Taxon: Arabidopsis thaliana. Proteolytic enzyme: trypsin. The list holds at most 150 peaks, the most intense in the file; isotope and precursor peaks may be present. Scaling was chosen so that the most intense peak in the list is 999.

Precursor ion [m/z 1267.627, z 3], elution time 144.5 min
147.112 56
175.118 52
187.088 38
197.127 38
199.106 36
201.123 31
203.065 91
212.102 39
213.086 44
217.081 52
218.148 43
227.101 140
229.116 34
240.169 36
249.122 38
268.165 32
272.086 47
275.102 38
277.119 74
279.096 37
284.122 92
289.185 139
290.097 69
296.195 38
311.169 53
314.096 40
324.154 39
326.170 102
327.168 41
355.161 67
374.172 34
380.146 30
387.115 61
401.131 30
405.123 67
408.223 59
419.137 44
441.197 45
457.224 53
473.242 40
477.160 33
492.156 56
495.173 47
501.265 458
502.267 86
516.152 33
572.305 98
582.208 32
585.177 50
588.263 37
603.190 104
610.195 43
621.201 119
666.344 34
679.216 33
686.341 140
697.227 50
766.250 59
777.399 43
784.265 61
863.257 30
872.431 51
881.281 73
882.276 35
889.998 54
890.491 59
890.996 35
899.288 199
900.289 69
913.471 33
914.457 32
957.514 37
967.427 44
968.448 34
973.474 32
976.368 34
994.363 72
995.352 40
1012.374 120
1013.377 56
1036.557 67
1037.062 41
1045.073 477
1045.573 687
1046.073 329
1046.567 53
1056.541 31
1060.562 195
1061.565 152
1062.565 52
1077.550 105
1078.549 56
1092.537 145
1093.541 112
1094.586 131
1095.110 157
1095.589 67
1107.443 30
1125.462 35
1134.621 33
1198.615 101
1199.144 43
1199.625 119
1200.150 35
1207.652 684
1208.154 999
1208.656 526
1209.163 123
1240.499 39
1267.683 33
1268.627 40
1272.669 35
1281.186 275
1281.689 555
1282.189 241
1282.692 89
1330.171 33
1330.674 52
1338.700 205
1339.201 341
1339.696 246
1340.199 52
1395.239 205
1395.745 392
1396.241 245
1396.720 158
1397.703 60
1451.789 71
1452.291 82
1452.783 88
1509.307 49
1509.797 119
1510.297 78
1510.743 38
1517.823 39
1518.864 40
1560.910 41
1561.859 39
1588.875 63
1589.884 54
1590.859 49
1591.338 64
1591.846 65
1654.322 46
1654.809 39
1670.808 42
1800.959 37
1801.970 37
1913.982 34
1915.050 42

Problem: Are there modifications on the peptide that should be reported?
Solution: None.

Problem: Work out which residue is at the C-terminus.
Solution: Lysine, symbol K.

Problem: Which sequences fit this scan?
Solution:
  SDSDSEYDILDFPEVPNVLLRPTPGATSVNAPDAAK: secure, 99%

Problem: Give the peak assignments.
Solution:
* 147.112 = y1
* 218.148 = y2
* 289.185 = y3
* 501.265 = y5
* 572.305 = y6
* 686.341 = y7
* 872.431 = y9
* 973.474 = y10
* 1198.615 = y13
* 1396.720 = y15
* 889.998 = y18++
* 1045.073 = y21++
* 1094.586 = y22++
* 1207.652 = y24++
* 1281.186 = y25++
* 1338.700 = y26++
* 1395.239 = y27++
* 1451.789 = y28++
* 1509.307 = y29++
* 1590.859 = y30++
* 203.065 = b2
* 290.097 = b3
* 405.123 = b4
* 492.156 = b5
* 621.201 = b6
* 784.265 = b7
* 899.288 = b8
* 1012.374 = b9
* 1125.462 = b10
* 1240.499 = b11
* 201.123 = y2-NH3
* 1036.557 = y21-NH3++
* 1199.144 = y24-NH3++
* 1272.669 = y25-NH3++
* 1330.171 = y26-NH3++
* 272.086 = b3-H2O
* 387.115 = b4-H2O
* 603.190 = b6-H2O
* 766.250 = b7-H2O
* 881.281 = b8-H2O
* 994.363 = b9-H2O
* 1107.443 = b10-H2O
* 197.127 = int VP
* 199.106 = int PT
* 212.102 = int PN
* 213.086 = int PD
* 217.081 = int SE
* 227.101 = int PE
* 229.116 = int DI
* 279.096 = int YD
* 284.122 = int APD
* 311.169 = int VPN
* 326.170 = int PEV
* 327.168 = int TPGA
* 355.161 = int APDA
* 374.172 = int FPE
* 380.146 = int SEY
* 419.137 = int SDSE
* 495.173 = int DSEY
* 502.267 = y5 13C
* 900.289 = b8 13C
* 1013.377 = b9 13C
* 1037.062 = y21-NH3++ 13C
* 1045.573 = y21++ 13C
* 1046.073 = y21++ 13C2
* 1046.567 = y21++ 13C3
* 1199.625 = y13 13C
* 1208.154 = y24++ 13C
* 1208.656 = y24++ 13C2
* 1209.163 = y24++ 13C3
* 1281.689 = y25++ 13C
* 1282.189 = y25++ 13C2
* 1282.692 = y25++ 13C3
* 1330.674 = y26-NH3++ 13C
* 1339.201 = y26++ 13C
* 1339.696 = y26++ 13C2
* 1340.199 = y26++ 13C3
* 1395.745 = y27++ 13C
* 1396.241 = y27++ 13C2
* 1452.291 = y28++ 13C
* 1452.783 = y28++ 13C2
* 1509.797 = y29++ 13C
* 1510.297 = y29++ 13C2

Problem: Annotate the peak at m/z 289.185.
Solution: The identity of the m/z 289.185 peak is y3: the last 3 residues (AAK), charge 1+.

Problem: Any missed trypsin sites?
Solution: The peptide contains none.